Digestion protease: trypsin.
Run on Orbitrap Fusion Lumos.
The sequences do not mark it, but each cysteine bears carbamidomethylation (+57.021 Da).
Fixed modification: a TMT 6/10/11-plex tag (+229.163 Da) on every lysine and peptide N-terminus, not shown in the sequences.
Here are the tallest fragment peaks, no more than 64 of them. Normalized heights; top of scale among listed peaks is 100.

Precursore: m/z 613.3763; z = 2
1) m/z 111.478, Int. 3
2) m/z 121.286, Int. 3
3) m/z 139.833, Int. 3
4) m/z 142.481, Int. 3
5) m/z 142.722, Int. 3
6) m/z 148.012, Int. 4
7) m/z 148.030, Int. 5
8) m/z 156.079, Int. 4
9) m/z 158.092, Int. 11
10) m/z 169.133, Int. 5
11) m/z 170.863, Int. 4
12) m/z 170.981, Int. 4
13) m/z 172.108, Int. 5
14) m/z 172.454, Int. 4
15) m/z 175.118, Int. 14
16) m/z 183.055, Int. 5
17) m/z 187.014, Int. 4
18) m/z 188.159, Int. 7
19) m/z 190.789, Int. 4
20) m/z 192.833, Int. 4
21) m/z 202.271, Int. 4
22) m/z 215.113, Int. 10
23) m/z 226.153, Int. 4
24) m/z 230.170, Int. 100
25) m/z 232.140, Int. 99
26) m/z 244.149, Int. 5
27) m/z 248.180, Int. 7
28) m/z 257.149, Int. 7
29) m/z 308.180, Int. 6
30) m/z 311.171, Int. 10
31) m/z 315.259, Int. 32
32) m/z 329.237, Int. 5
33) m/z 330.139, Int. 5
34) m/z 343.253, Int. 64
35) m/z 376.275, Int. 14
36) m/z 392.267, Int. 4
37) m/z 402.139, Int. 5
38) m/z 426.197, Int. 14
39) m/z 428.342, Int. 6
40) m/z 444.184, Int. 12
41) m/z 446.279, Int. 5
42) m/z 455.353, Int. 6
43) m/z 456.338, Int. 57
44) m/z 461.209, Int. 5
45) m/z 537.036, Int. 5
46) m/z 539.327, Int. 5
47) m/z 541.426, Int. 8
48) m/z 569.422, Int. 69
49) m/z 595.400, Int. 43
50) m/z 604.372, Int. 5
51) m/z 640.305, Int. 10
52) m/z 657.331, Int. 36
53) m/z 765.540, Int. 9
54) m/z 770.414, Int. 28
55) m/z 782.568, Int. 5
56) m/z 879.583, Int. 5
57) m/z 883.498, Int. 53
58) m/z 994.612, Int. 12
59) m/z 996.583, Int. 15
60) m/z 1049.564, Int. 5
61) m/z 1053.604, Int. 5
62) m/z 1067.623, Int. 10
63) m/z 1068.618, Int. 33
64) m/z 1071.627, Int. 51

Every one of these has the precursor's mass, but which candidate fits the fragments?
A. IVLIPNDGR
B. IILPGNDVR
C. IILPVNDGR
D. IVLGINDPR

Choose C, IILPVNDGR. Compare the matched b and y ions: 8 for A, 7 for B, 12 for C and 3 for D.

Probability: 99%
Identified fragments: y_1-NH3 158.092, y_1 175.118, y_2-NH3 215.113, tag ion 230.170, y_2 232.140, internal PVN 311.171, a_1 315.259, y_3-NH3 330.139, b_1 343.253, internal PVND 426.197, a_2 428.342, y_4-NH3 444.184, b_2 456.338, y_4 461.209, a_3 541.426, b_3 569.422, precursor-H2O^2 604.372, y_6-NH3 640.305, y_6 657.331, b_5 765.540, y_7 770.414, b_6 879.583, y_8 883.498, b_7 994.612